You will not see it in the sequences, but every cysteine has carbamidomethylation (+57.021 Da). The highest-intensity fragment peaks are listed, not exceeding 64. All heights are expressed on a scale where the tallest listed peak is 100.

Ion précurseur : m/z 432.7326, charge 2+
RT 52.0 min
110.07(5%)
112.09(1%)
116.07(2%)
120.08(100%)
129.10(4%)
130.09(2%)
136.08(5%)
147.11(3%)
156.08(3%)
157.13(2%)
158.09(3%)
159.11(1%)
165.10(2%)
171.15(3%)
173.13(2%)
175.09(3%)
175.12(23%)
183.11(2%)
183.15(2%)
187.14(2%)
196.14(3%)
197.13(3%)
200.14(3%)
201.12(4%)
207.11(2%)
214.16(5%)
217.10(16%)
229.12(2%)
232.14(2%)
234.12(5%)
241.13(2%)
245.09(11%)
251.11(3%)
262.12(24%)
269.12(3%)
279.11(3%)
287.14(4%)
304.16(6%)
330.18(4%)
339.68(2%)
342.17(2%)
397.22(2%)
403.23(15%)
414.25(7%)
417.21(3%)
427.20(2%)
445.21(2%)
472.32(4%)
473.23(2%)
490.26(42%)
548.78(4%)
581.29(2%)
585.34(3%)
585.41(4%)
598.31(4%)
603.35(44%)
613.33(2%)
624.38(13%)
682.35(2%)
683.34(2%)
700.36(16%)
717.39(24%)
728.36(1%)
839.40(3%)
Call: FNLSVER (near certain)
Formula: C38H61N11O12
Calculated mass: 863.4501 Da
Error: +0.6 ppm
Explained intensity: 70%
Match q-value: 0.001
Neutral mass: 863.451 Da
Stretches of unproven order: none
Peak annotations:
112.09 imm(R-NH3)
120.08 imm(F)
158.09 y1-NH3
173.13 int LS-CO
175.12 y1
183.11 int LS-H2O
201.12 int LS
229.12 int VE
234.12 a2
245.09 b2-NH3
262.12 b2
287.14 y2-NH3
304.16 y2
403.23 y3
445.21 b4-NH3
473.23 y4-NH3
490.26 y4
585.34 y5-H2O
603.35 y5
700.36 y6-NH3
717.39 y6

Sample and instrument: Proteins were proteolysed with trypsin. Run on Orbitrap Exploris 480, fragmented with HCD.